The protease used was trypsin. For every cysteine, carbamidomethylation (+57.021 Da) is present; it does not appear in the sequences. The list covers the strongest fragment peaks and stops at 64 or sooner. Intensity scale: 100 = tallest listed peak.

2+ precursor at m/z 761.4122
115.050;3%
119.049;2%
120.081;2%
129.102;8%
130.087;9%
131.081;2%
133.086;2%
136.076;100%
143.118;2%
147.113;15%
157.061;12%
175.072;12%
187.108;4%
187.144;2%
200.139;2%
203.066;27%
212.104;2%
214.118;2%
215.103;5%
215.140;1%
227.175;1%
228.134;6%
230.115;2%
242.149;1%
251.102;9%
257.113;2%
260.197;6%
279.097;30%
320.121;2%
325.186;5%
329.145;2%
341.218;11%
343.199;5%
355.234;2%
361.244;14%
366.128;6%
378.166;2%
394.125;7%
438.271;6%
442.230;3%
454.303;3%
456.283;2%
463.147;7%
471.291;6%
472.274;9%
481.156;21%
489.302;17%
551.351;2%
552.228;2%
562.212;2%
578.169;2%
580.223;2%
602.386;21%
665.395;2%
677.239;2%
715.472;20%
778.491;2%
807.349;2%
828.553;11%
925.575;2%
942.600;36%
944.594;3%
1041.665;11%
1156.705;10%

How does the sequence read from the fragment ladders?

The 2+ precursor ion, m/z 761.4122, has neutral mass 1520.810 Da.

In the y series, reading runs from the C-terminus and begins at water plus a proton (19.018):
y1 147.113: +128.095 = K
y2 260.197: +113.084 = L/I
y3 361.244: +101.047 = T
y4 489.302: +128.058 = Q
y5 602.386: +113.084 = L/I
y6 715.472: +113.086 = L/I
y7 828.553: +113.081 = L/I
y8 942.600: +114.047 = N
y9 1041.665: +99.065 = V
Remaining mass between the last y ion and MH+: 480.15 = a gap of unknown composition

The b series is read from the N-terminus and starts from a proton (1.007):
b2 203.066: +202.059 = a gap consistent with A + M, or D + S
b3 366.128: +163.062 = Y
b4 481.156: +115.028 = D
b5 580.223: +99.067 = V
b7 807.349: +227.126 = a gap consistent with A + R, or L/I + N, or Q + V

Putting the steps together: [gap 202.059]YDVNLLLQTLK. This is not a full sequence. Mass does not tell L from I, so L stands for either.

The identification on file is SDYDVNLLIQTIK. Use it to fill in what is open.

The gap of 202.059 is SD, calculated 202.059.
Peptide mass: 1520.809 Da (calculated).

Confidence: 99%
Fragment matches:
y1-H2O 129.102
y1-NH3 130.087
imm(Y) 136.076
y1 147.113
a2 175.072
internal-DV-CO 187.108
internal-TI-CO 187.144
internal-NL-CO 200.139
b2 203.066
internal-QT-H2O 212.104
internal-VN 214.118
internal-DV 215.103
internal-TI 215.140
internal-LL 227.175
internal-NL 228.134
internal-QT 230.115
internal-IQ 242.149
internal-DY-CO 251.102
y2 260.197
internal-DY 279.097
internal-IQT-H2O 325.186
internal-DVN 329.145
internal-NLL 341.218
internal-IQT 343.199
internal-LIQ 355.234
y3 361.244
b3 366.128
internal-YDV 378.166
internal-DYD 394.125
internal-DVNL 442.230
internal-NLLI 454.303
internal-LIQT 456.283
b4-H2O 463.147
y4-H2O 471.291
y4-NH3 472.274
b4 481.156
y4 489.302
a5 552.228
b5-H2O 562.212
b5 580.223
y5 602.386
b6-NH3 677.239
y6 715.472
b7 807.349
y7 828.553
y8-NH3 925.575
y8 942.600
y9 1041.665